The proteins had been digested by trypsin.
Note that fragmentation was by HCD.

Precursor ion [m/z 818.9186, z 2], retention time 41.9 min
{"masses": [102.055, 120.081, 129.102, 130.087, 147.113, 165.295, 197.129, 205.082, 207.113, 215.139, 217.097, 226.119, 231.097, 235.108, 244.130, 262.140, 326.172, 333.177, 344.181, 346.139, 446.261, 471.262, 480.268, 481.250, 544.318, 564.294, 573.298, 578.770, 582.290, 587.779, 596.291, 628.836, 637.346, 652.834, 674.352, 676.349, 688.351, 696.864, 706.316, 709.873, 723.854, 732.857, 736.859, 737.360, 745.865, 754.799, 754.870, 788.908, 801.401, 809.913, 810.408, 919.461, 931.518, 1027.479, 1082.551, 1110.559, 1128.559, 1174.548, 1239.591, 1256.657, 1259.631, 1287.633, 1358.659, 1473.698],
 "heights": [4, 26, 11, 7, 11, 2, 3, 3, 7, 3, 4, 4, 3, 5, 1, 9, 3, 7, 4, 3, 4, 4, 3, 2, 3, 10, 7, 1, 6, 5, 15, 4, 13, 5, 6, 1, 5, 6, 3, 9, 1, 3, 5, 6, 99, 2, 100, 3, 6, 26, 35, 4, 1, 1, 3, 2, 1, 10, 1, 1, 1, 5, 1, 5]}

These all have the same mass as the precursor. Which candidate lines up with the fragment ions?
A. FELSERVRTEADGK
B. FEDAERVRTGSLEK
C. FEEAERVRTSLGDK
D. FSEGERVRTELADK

Answer: D

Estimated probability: 99%
Marked peaks: y1 +K = 147.113; y2 +D = 262.140; y3 +A = 333.177; y4 +L = 446.261; y6 +TE = 676.349; y8 +VR = 931.518; y9(2+) +R = 544.318; y11(2+) +GE = 637.346; b2 +FS = 235.108; b6 = 706.316; b8(2+) +VR = 481.250; b10(2+) +TE = 596.291; b11(2+) +L = 652.834; b12(2+) +A = 688.351; b13(2+) +D = 745.865; y1-H2O = 129.102; y1-NH3 = 130.087; y2-H2O = 244.130; y11-NH3 = 1256.657; y11-NH3(2+) = 628.836; b2-H2O = 217.097; b3-H2O = 346.139; b10-NH3 = 1174.548; b10-NH3(2+) = 587.779; b11-NH3 = 1287.633; b12-NH3 = 1358.659; b13-NH3 = 1473.698; b13-H2O(2+) = 736.859; a2 = 207.113; p-H2O(2+) = 809.913; p-NH3(2+) = 810.408; int TE = 231.097; int TEL-H2O = 326.172; int TEL = 344.181; imm E = 102.055; imm F = 120.081; b13-H2O(2+) 13C = 737.360